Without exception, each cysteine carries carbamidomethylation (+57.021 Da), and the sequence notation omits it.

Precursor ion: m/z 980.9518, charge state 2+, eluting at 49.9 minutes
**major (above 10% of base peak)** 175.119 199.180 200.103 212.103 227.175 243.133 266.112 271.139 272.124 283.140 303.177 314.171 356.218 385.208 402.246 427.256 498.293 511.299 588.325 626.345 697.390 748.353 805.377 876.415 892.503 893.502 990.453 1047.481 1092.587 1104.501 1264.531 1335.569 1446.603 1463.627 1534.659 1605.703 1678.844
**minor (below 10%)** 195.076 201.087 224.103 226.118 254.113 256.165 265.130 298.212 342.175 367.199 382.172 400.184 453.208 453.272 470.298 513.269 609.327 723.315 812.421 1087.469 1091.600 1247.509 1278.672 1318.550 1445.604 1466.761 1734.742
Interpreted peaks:
- y1, 175.119
- y2, 303.177
- y3, 402.246
- y4, 588.325
- y5, 748.353
- y6, 805.377
- y7, 876.415
- y8, 990.453
- y9, 1047.481
- y10, 1104.501
- y11, 1264.531
- y12, 1335.569
- y13, 1463.627
- y14, 1534.659
- y15, 1605.703
- y16, 1734.742
- b2, 227.175
- b3, 356.218
- b4, 427.256
- b5, 498.293
- b6, 626.345
- b7, 697.390
- y10-NH3, 1087.469
- y11-NH3, 1247.509
- y12-NH3, 1318.550
- y13-NH3, 1446.603
- b6-NH3, 609.327
- a2, 199.180
- a5, 470.298
- int(AQ), 200.103
- int(EA), 201.087
- int(LE), 243.133
- int(EAA-H2O), 254.113
- int(AAQ), 271.139
- int(EAA), 272.124
- int(LEA), 314.171
- int(AAQA), 342.175
- int(LEAA), 385.208
- int(EAAQ), 400.184
Candidate peptides:
* LLEAAQACGGNAGCWVQR (probable, 90%)
Mods: only the fixed ones | Chemical formula: C81H129N27O26S2 | Calculated monoisotopic mass: 1959.9043 Da | Explained intensity: 78% | Cleavages seen: 16 of 17 | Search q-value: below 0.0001 | Protein: PBS lyase HEAT-like repeat protein (MXAN_1397, Q1DCG9) | Protein's organism: Myxococcus xanthus | Order not shown by the fragments: none

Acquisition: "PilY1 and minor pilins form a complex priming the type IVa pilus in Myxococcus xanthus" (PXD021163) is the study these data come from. The biological material was derived from Myxococcus xanthus DK 1622. Conditions of this sample: strain: DK1622 derivative. The peptides come from proteins digested with trypsin. Measured on Q Exactive.